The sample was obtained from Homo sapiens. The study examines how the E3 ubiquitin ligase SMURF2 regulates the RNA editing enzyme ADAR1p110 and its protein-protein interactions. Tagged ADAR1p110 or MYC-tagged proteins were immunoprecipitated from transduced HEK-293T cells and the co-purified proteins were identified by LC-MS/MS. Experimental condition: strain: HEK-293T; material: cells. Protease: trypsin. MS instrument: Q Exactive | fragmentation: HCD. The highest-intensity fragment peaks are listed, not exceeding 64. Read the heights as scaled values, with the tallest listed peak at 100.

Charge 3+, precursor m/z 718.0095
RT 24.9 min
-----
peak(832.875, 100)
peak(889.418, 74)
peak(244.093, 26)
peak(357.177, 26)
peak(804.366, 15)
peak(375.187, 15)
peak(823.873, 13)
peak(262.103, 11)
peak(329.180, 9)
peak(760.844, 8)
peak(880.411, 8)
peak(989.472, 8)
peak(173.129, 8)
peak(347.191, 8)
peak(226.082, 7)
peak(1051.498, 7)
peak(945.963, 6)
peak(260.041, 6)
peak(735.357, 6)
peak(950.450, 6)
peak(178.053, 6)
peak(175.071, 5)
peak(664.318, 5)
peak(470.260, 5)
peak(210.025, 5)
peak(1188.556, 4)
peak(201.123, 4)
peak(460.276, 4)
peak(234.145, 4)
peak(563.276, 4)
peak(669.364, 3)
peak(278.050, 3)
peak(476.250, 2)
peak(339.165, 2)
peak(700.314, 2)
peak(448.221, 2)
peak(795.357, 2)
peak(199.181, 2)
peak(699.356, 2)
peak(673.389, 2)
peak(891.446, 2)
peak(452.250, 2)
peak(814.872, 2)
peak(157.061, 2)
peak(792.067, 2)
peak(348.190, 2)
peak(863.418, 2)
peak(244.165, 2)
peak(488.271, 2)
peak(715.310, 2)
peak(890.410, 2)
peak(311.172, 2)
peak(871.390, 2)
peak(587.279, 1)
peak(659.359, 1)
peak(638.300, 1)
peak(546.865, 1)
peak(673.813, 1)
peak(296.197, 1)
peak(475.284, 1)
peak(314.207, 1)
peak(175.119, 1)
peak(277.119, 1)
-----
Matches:
1. SSSIIGSSSASHTSQATSGANSK | secure
PTMs: none; Elemental formula: C84H142N28O38; Monoisotopic mass: 2151.0040 Da; Intensity explained: 85%; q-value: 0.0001; Neutral mass: 2151.007 Da; Residues the ladder does not order: G19-A20, S22-K23
Matched peaks:
m/z 157.061: b_2-H2O
m/z 173.129: internal SI-CO
m/z 175.071: b_2
m/z 201.123: internal SI
m/z 234.145: y_2
m/z 244.093: b_3-H2O
m/z 262.103: b_3
m/z 296.197: internal SII-H2O
m/z 314.207: internal SII
m/z 347.191: a_4
m/z 348.190: y_3
m/z 357.177: b_4-H2O
m/z 375.187: b_4
m/z 460.276: a_5
m/z 470.260: b_5-H2O
m/z 476.250: y_5
m/z 488.271: b_5
m/z 563.276: y_6
m/z 638.300: y_13^2
m/z 664.318: y_7
m/z 673.813: y_14^2
m/z 735.357: y_8
m/z 760.844: y_16^2
m/z 795.357: y_17-H2O^2
m/z 804.366: y_17^2
m/z 823.873: y_18-H2O^2
m/z 832.875: y_18^2
m/z 863.418: y_9
m/z 880.411: y_19-H2O^2
m/z 889.418: y_19^2
m/z 945.963: y_20^2
m/z 950.450: y_10
m/z 989.472: y_21^2
m/z 1051.498: y_11
m/z 1188.556: y_12